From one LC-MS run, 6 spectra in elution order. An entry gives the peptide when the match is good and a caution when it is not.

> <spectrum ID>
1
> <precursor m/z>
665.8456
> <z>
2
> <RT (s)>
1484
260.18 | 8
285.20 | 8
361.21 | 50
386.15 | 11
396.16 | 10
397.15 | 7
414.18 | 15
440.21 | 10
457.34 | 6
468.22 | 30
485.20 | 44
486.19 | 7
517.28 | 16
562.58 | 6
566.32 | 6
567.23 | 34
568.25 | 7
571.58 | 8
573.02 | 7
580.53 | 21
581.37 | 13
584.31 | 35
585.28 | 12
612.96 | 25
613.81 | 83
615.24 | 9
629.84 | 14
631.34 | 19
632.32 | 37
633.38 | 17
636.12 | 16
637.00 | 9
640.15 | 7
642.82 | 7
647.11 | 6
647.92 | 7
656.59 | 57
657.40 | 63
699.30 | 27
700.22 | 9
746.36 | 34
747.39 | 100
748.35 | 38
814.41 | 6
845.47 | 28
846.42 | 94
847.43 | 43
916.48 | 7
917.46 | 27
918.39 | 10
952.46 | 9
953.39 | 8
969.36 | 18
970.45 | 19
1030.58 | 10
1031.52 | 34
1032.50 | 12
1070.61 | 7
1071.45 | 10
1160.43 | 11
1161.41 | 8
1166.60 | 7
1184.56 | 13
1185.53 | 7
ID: VAENAVDN[+0.9840]GVTLK (98%)
Peak assignments: 260.18: y2; 361.21: y3; 386.15: a4; 396.16: b4-H2O; 414.18: b4; 457.34: a5; 468.22: b5-NH3; 485.20: b5; 486.19: b5 M+1; 517.28: y5; 566.32: b6-H2O; 567.23: b6-NH3; 568.25: b6-NH3 M+1; 584.31: b6; 585.28: b6 M+1; 632.32: y6; 633.38: y6 M+1; 656.59: prec-H2O++; 699.30: b7; 700.22: b7 M+1; 747.39: y7; 748.35: y7 M+1; 814.41: b8; 846.42: y8; 847.43: y8 M+1; 917.46: y9; 918.39: y9 M+1; 952.46: b10-H2O; 970.45: b10; 1031.52: y10; 1032.50: y10 M+1; 1071.45: b11; 1160.43: y11; 1161.41: y11 M+1; 1166.60: b12-H2O; 1184.56: b12; 1185.53: b12 M+1

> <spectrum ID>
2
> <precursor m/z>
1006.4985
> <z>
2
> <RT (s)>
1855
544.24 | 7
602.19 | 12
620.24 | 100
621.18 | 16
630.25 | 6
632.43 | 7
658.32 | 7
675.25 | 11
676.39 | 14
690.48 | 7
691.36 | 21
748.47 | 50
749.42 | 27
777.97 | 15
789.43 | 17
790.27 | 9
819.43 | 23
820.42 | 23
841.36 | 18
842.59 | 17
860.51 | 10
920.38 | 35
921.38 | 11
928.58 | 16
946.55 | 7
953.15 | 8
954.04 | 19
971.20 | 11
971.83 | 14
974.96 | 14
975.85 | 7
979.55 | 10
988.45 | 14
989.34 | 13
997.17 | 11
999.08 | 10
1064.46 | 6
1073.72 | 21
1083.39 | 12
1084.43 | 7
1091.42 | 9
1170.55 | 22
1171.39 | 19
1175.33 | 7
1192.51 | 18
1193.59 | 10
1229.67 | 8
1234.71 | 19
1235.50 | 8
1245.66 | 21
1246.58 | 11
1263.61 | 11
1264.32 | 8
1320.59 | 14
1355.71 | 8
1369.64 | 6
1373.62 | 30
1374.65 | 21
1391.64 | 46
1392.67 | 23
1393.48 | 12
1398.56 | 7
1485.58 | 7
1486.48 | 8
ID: AEIVLSDISYTAGAPSSDSK at M+1 (90%)
Peak assignments: 602.19: y6-H2O; 620.24: y6; 621.18: y6 M+1; 691.36: y7; 748.47: y8; 749.42: y8 M+1; 819.43: y9; 841.36: b8; 920.38: y10; 921.38: y10 M+1; 928.58: b9; 997.17: prec-H2O++; 1083.39: y11; 1084.43: y11 M+1; 1091.42: b10; 1170.55: y12; 1171.39: y12 M+1; 1192.51: b11; 1193.59: b11 M+1; 1245.66: b12-H2O; 1246.58: b12-H2O M+1; 1263.61: b12; 1320.59: b13; 1373.62: b14-H2O; 1374.65: b14-H2O M+1; 1391.64: b14; 1392.67: b14 M+1; 1398.56: y14; 1485.58: y15

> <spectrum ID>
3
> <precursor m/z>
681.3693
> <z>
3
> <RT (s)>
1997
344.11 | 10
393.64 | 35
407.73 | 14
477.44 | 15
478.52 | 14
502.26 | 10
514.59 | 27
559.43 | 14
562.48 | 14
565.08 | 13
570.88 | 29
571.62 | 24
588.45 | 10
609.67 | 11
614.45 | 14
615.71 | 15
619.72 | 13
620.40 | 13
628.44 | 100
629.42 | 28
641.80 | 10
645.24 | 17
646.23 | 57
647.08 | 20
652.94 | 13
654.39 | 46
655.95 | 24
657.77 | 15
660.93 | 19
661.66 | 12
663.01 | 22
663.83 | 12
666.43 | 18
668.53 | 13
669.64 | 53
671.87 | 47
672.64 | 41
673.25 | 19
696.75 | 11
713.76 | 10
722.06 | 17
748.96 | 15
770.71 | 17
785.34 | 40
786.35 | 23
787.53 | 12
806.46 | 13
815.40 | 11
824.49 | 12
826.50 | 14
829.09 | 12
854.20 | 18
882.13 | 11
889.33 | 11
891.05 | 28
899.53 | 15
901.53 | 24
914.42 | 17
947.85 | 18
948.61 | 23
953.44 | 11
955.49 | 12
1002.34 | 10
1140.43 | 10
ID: DKAGEQLAVDLDPSVIEIK at M+2 (99%)
Peak assignments: 393.64: y7++; 502.26: y4; 514.59: b10++; 565.08: y10++; 570.88: b11++; 614.45: y11++; 628.44: b12++; 770.71: y14++; 785.34: y7; 786.35: y7 M+1; 891.05: b17++

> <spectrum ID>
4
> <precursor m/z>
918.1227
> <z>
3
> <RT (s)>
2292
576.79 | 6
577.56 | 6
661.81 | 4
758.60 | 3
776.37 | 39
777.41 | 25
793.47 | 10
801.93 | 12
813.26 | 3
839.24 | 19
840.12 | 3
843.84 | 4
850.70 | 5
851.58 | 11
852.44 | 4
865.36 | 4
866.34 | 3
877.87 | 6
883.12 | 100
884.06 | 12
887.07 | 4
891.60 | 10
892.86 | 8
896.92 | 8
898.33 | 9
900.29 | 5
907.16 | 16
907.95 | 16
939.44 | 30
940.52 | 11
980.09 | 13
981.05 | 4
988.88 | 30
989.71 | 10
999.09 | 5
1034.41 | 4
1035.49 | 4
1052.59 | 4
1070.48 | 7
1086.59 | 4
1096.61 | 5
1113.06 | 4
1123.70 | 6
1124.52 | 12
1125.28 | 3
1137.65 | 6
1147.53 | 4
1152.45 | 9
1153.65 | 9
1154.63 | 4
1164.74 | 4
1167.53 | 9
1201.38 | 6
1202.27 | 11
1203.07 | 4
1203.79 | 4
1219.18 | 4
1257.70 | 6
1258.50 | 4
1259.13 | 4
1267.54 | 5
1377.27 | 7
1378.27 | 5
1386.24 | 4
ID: SN[+0.9840]LLNAAAGEKEEWADLYPAFAATAK (65%); SNLLN[+0.9840]AAAGEKEEWADLYPAFAATAK (20%); something else (15%)
Peak assignments (top candidate): 776.37: y8; 793.47: b15++; 883.12: y25-H2O+++; 898.33: b17-H2O++; 907.16: b17++; 939.44: y9; 940.52: y9 M+1; 980.09: b18-H2O++; 988.88: b18++; 999.09: y18++; 1035.49: y10-NH3; 1070.48: b11; 1167.53: y11; 1219.18: y23++

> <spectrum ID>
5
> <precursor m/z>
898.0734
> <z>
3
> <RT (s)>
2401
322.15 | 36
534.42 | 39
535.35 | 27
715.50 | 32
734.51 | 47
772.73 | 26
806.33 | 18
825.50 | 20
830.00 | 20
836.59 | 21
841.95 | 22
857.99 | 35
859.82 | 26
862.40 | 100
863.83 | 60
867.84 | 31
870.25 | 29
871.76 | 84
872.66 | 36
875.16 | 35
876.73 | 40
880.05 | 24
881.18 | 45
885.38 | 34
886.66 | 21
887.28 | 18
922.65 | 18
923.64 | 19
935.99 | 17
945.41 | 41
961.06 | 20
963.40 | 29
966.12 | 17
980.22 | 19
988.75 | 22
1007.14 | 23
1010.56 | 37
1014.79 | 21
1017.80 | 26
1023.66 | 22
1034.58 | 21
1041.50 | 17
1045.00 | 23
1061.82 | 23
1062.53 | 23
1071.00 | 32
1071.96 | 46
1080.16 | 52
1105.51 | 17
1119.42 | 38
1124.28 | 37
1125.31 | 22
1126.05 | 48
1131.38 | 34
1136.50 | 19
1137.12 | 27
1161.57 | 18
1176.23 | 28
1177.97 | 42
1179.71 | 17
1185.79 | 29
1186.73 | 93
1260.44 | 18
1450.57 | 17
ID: DHGWDGFEWIDADNN[+0.9840]GQSILVFR (95%)
Peak assignments: 322.15: y2; 534.42: y4; 715.50: b12++; 734.51: y6; 772.73: b13++; 830.00: b14++; 859.82: y22+++; 862.40: y7; 875.16: y15++; 887.28: b15++; 980.22: b17++; 1023.66: b18++; 1034.58: y9; 1041.50: y18++; 1071.00: b19-H2O++; 1080.16: b19++; 1136.50: b20++

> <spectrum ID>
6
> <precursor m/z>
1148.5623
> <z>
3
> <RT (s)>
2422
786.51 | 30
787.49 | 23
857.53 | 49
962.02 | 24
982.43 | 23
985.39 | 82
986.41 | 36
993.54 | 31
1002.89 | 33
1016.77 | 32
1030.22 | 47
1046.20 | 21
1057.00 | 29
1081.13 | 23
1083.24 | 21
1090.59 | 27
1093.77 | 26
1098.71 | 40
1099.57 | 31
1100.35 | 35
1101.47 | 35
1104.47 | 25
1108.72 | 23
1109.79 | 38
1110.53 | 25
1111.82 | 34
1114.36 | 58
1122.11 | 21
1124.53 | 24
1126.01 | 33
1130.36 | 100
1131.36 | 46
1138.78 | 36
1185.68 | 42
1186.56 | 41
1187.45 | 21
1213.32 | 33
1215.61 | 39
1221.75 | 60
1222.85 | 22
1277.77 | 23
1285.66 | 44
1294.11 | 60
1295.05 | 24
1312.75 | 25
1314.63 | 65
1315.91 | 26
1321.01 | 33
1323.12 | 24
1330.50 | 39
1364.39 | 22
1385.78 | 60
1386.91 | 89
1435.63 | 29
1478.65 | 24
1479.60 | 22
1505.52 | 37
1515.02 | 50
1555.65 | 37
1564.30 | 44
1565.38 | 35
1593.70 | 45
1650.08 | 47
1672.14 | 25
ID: KC[+57.0215]EVTFSYN[+0.9840]SQNAQEGTIAESIQADLAAVGIK (25%); KC[+57.0215]EVTFSYNSQN[+0.9840]AQEGTIAESIQADLAAVGIK (25%); KC[+57.0215]EVTFSYNSQNAQ[+0.9840]EGTIAESIQADLAAVGIK (20%); KC[+57.0215]EVTFSYNSQ[+0.9840]NAQEGTIAESIQADLAAVGIK (5%); something else (25%)
Peak assignments (top candidate): 786.51: y8; 857.53: y9; 985.39: y10; 986.41: y10 M+1; 1030.22: b18++; 1098.71: y11; 1099.57: y11 M+1; 1114.36: y22++; 1130.36: b9 or b20++; 1185.68: y12; 1215.61: y24++; 1294.11: b23++; 1314.63: y13; 1385.78: y14; 1515.02: b28++; 1564.30: b29++

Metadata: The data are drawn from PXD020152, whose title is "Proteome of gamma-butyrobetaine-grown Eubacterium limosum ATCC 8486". In terms of species, the sample is from Eubacterium limosum. Sample conditions: strain: ATCC 8486; genome: CP019962.1; material: cells; treatment: gamma-butyrobetaine as growth substrate; dose: 50 mM; medium: defined anaerobic low salt medium. The enzyme used for digestion was trypsin. For these measurements the instrument was Orbitrap Fusion. Low-resolution MS/MS; allow 0.5 m/z on fragment masses.